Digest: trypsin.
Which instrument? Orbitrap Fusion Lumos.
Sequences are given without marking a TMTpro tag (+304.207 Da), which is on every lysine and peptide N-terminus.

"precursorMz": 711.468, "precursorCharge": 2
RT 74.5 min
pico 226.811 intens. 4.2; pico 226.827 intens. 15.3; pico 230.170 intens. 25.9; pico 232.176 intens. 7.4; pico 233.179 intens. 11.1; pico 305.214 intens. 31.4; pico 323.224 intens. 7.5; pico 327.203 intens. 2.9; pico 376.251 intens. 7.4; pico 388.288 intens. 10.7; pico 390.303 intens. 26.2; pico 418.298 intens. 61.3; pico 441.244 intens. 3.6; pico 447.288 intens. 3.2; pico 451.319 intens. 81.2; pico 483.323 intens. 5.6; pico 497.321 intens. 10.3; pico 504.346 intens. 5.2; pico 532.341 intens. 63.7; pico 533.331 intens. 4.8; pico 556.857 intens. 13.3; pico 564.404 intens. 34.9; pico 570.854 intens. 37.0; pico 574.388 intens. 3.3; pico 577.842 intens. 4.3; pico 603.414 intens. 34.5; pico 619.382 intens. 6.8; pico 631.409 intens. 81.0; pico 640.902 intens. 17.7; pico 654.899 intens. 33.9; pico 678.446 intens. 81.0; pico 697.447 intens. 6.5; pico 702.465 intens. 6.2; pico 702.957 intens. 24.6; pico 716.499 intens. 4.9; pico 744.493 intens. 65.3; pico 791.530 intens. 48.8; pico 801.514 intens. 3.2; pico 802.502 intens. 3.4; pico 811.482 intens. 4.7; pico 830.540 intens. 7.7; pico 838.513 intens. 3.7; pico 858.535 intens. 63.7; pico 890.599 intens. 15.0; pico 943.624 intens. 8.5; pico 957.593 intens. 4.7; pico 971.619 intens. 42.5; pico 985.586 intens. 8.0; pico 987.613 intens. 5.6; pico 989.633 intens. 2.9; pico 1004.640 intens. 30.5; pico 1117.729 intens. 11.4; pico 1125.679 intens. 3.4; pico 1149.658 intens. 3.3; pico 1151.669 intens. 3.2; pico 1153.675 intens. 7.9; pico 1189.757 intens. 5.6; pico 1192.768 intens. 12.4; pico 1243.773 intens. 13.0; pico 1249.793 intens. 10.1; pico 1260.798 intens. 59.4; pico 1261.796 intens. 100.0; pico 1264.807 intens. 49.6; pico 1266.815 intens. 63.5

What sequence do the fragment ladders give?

The neutral mass of the precursor (m/z 711.468, 2+) is 1420.921 Da.

y ions, from the C-terminus, starting at water plus a proton (19.018):
y1 451.319: +432.301 = K(+304.21)
y2 564.404: +113.085 = L/I
y3 678.446: +114.042 = N
y4 791.530: +113.084 = L/I
y5 890.599: +99.069 = V
y6 1004.640: +114.041 = N
What remains between the final y ion and the whole peptide (MH+)? 417.29 = L/I with the terminal +304.21

Beginning at a proton (1.007), read the b ions from the N-terminus:
b1 418.298: +417.291 = L/I with the terminal +304.21
b2 532.341: +114.043 = N
b3 631.409: +99.068 = V
b4 744.493: +113.084 = L/I
b5 858.535: +114.042 = N
b6 971.619: +113.084 = L/I
Remaining mass between the last b ion and MH+ - H2O: 432.30 = K(+304.21)

Match = LNVINIK, mass (calc.) = 1420.926 Da. The ladders do not distinguish L from I.

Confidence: very strong
Annotated peaks:
451.319,y1
678.446,y3
631.409,b3
744.493,b4
532.341,b2
858.535,b5
418.298,b1
791.530,y4
971.619,b6
564.404,y2
603.414,a3
305.214,tag ion
1004.640,y6
390.303,a1
702.957,p-NH3(2+)
890.599,y5
943.624,a6
830.540,a5
702.465,p-H2O(2+)
987.613,y6-NH3
504.346,a2
716.499,a4
441.244,NVIN internal
327.203,NVI internal